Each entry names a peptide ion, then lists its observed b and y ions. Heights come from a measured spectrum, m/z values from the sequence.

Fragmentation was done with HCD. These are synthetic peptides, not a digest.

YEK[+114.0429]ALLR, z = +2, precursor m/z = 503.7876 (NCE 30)
1) 175.119/23 [y1]
2) 288.203/19 [y2]
3) 293.113/27 [b2]
4) 357.735/21 [y5++]
5) 401.287/21 [y3]
6) 422.256/7 [y6++]
7) 472.324/69 [y4]
8) 535.251/16 [b3]
9) 606.288/3 [b4]
10) 714.462/100 [y5]
11) 719.372/3 [b5]
12) 832.456/4 [b6]
13) 843.505/42 [y6]

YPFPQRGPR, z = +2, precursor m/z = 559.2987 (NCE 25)
1) 175.119/30 [y1]
2) 261.123/41 [b2]
3) 272.172/14 [y2]
4) 329.193/28 [y3]
5) 355.706/56 [y6++]
6) 408.192/30 [b3]
7) 429.241/72 [y7++]
8) 477.767/100 [y8++]
9) 485.294/7 [y4]
10) 505.245/5 [b4]
11) 633.303/7 [b5]
12) 710.406/50 [y6]
13) 789.404/21 [b6]
14) 846.426/9 [b7]
15) 857.474/17 [y7]
16) 943.478/14 [b8]

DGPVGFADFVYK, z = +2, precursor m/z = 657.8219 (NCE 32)
1) 147.113/9 [y1]
2) 173.056/2 [b2]
3) 270.108/43 [b3]
4) 310.176/32 [y2]
5) 369.177/5 [b4]
6) 409.245/12 [y3]
7) 426.198/6 [b5]
8) 556.313/16 [y4]
9) 571.798/12 [y10++]
10) 573.267/1 [b6]
11) 671.340/9 [y5]
12) 742.377/21 [y6]
13) 889.445/22 [y7]
14) 946.467/100 [y8]
15) 1045.535/16 [y9]
16) 1142.588/1 [y10]

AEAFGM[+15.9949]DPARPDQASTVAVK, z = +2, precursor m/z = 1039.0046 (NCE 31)
1) 147.113/74 [y1]
2) 201.087/43 [b2]
3) 246.181/74 [y2]
4) 272.124/61 [b3]
5) 317.218/83 [y3]
6) 416.287/26 [y4]
7) 419.193/13 [b4]
8) 476.214/4 [b5]
9) 517.334/13 [y5]
10) 604.366/9 [y6]
11) 623.249/9 [b6]
12) 637.777/4 [b12++]
13) 670.370/100 [y13++]
14) 675.404/4 [y7]
15) 701.806/9 [b13++]
16) 737.325/30 [b14++]
17) 738.276/35 [b7]
18) 780.841/17 [b15++]
19) 803.462/22 [y8]
20) 829.912/4 [y16++]
21) 831.365/17 [b16++]
22) 880.899/9 [b17++]
23) 903.446/9 [y17++]
24) 916.418/13 [b18++]
25) 938.965/22 [y18++]
26) 1015.542/17 [y10]
27) 1062.467/35 [b10]
28) 1274.547/26 [b12]
29) 1339.733/78 [y13]
30) 1454.760/4 [y14]
31) 1473.643/9 [b14]
32) 1560.675/9 [b15]
33) 1658.817/4 [y16]
34) 1760.791/9 [b17]
35) 1831.828/13 [b18]

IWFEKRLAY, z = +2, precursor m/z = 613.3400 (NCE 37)
1) 182.081/8 [y1]
2) 253.118/2 [y2]
3) 300.171/15 [b2]
4) 430.742/1 [b6++]
5) 463.758/7 [y7++]
6) 522.303/8 [y4]
7) 556.798/12 [y8++]
8) 650.398/38 [y5]
9) 779.441/32 [y6]
10) 860.478/1 [b6]
11) 926.509/100 [y7]
12) 1112.589/20 [y8]

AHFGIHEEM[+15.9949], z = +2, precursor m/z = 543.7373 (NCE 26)
1) 166.053/36 [y1]
2) 209.103/100 [b2]
3) 295.096/8 [y2]
4) 332.172/4 [b6++]
5) 356.172/27 [b3]
6) 396.693/7 [b7++]
7) 413.193/5 [b4]
8) 424.138/4 [y3]
9) 461.214/38 [b8++]
10) 508.219/50 [y8++]
11) 561.197/18 [y4]
12) 663.336/15 [b6]
13) 674.281/3 [y5]
14) 731.303/31 [y6]
15) 792.379/15 [b7]
16) 878.371/100 [y7]
17) 921.421/20 [b8]
18) 1015.430/1 [y8]

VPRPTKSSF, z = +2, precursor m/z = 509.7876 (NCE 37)
1) 166.086/92 [y1]
2) 253.118/77 [y2]
3) 340.216/14 [b6++]
4) 353.230/36 [b3]
5) 383.732/51 [b7++]
6) 427.248/34 [b8++]
7) 460.253/66 [y8++]
8) 468.245/8 [y4]
9) 551.330/19 [b5]
10) 666.346/21 [y6]
11) 679.425/100 [b6]
12) 766.457/28 [b7]
13) 822.447/11 [y7]
14) 853.489/9 [b8]
15) 919.500/73 [y8]

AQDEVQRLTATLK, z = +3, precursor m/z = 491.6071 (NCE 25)
1) 147.113/2 [y1]
2) 200.103/14 [b2]
3) 315.130/2 [b3]
4) 401.761/2 [y7++]
5) 465.790/5 [y8++]
6) 515.324/5 [y9++]
7) 533.329/2 [y5]
8) 579.846/10 [y10++]
9) 637.359/100 [y11++]
10) 701.388/9 [y12++]

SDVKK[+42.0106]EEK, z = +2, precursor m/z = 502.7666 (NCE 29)
1) 147.113/18 [y1]
2) 203.066/17 [b2]
3) 276.155/16 [y2]
4) 302.135/3 [b3]
5) 352.203/11 [y5++]
6) 401.737/100 [y6++]
7) 405.198/4 [y3]
8) 429.714/1 [b7++]
9) 430.230/2 [b4]
10) 459.251/17 [y7++]
11) 575.304/34 [y4]
12) 600.335/5 [b5]
13) 703.398/38 [y5]
14) 729.378/13 [b6]
15) 802.467/17 [y6]
16) 858.420/7 [b7]
17) 917.494/1 [y7]

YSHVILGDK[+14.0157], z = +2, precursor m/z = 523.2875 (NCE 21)
1) 161.128/5 [y1]
2) 251.103/4 [b2]
3) 333.177/5 [y3]
4) 388.162/13 [b3]
5) 398.240/100 [y7++]
6) 441.756/21 [y8++]
7) 446.261/8 [y4]
8) 487.230/14 [b4]
9) 559.345/22 [y5]
10) 600.314/4 [b5]
11) 658.413/20 [y6]
12) 713.398/4 [b6]
13) 795.472/11 [y7]
14) 882.504/1 [y8]
15) 885.446/5 [b8]

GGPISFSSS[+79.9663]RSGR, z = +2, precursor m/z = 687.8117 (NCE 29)
1) 175.119/30 [y1]
2) 212.103/61 [b3]
3) 232.140/10 [y2]
4) 319.172/39 [y3]
5) 325.187/30 [b4]
6) 412.219/27 [b5]
7) 475.274/9 [y4]
8) 482.206/8 [y8++]
9) 525.722/49 [y9++]
10) 559.287/17 [b6]
11) 630.790/100 [y11++]
12) 659.301/13 [y12++]
13) 816.336/36 [y7]
14) 963.404/20 [y8]
15) 1050.436/34 [y9]
16) 1056.451/13 [b10]

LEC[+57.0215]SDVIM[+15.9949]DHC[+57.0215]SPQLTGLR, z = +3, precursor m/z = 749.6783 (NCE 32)
1) 175.119/25 [y1]
2) 243.134/100 [b2]
3) 288.203/3 [y2]
4) 345.224/27 [y3]
5) 392.737/8 [y7++]
6) 403.165/22 [b3]
7) 446.272/33 [y4]
8) 559.356/22 [y5]
9) 584.798/34 [y10++]
10) 605.224/5 [b5]
11) 642.312/18 [y11++]
12) 687.415/9 [y6]
13) 704.292/4 [b6]
14) 715.829/55 [y12++]
15) 772.371/70 [y13++]
16) 784.468/92 [y7]
17) 821.906/39 [y14++]
18) 871.500/77 [y8]
19) 879.419/41 [y15++]
20) 922.935/57 [y16++]
21) 1002.950/75 [y17++]
22) 1031.530/82 [y9]
23) 1067.472/14 [y18++]
24) 1168.589/52 [y10]
25) 1283.616/34 [y11]
26) 1430.651/13 [y12]
27) 1543.736/5 [y13]

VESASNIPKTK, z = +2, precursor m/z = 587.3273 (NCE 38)
1) 147.113/7 [y1]
2) 229.118/34 [b2]
3) 248.160/20 [y2]
4) 316.150/7 [b3]
5) 473.308/100 [y4]
6) 586.392/7 [y5]
7) 700.435/6 [y6]
8) 787.467/20 [y7]
9) 858.504/8 [y8]
10) 945.536/31 [y9]
11) 1074.579/6 [y10]

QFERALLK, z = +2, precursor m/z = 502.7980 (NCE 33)
1) 147.113/100 [y1]
2) 260.197/44 [y2]
3) 276.134/4 [b2]
4) 300.713/3 [y5++]
5) 316.661/7 [b5++]
6) 373.203/7 [b6++]
7) 373.281/4 [y3]
8) 405.177/1 [b3]
9) 429.745/23 [b7++]
10) 438.769/5 [y7++]
11) 444.318/4 [y4]
12) 561.278/6 [b4]
13) 600.419/10 [y5]
14) 632.315/19 [b5]
15) 729.462/26 [y6]
16) 745.399/56 [b6]
17) 858.483/47 [b7]
18) 876.530/28 [y7]